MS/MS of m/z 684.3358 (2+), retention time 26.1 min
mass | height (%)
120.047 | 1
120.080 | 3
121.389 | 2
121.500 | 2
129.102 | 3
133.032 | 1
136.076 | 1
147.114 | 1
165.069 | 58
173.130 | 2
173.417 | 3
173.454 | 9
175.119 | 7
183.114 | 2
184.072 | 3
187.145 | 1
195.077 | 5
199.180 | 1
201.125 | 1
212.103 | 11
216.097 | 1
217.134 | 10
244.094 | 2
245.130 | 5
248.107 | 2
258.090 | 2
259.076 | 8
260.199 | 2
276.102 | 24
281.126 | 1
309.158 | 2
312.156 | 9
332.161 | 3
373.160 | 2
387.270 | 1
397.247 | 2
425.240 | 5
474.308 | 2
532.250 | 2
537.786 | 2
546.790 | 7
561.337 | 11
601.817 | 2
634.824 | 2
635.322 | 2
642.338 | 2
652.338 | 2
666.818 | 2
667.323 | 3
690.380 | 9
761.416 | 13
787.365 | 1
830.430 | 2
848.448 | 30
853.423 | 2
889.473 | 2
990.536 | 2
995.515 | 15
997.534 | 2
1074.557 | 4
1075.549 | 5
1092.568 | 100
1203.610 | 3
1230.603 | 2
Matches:
1) M[Oxidation]QPFSAESSVIR | 99%
PTMs: oxidation on M1
Precursor error: +1.4 ppm
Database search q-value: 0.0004
Species: Fusobacterium nucleatum
Neutral mass: 1366.657 Da
Explained peaks:
a(1): 120.05
immonium F: 120.08
y(1): 175.12
b(2)-CH4SO: 212.10
int PF-CO: 217.13
int PF: 245.13
a(2): 248.11
b(2)-H2O: 258.09
b(2)-NH3: 259.08
b(2): 276.10
b(3)-CH4SO: 309.16
int PFS: 332.16
y(3): 387.27
y(4): 474.31
y(10)-H2O++: 537.79
y(10)++: 546.79
y(5): 561.34
y(11)-H2O++: 601.82
precursor-CH4SO++: 652.34
y(6): 690.38
y(7): 761.42
y(8)-H2O: 830.43
y(8): 848.45
y(9): 995.52
y(10)-H2O: 1074.56
y(10)-NH3: 1075.55
y(10): 1092.57
y(11)-NH3: 1203.61

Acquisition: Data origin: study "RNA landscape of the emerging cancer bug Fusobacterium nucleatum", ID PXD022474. The sample originates from Fusobacterium nucleatum subsp. nucleatum ATCC 23726. Conditions of this sample: strain: ATCC 23726. Proteolysis was carried out with trypsin. Instrument = Orbitrap Fusion; fragmentation = HCD.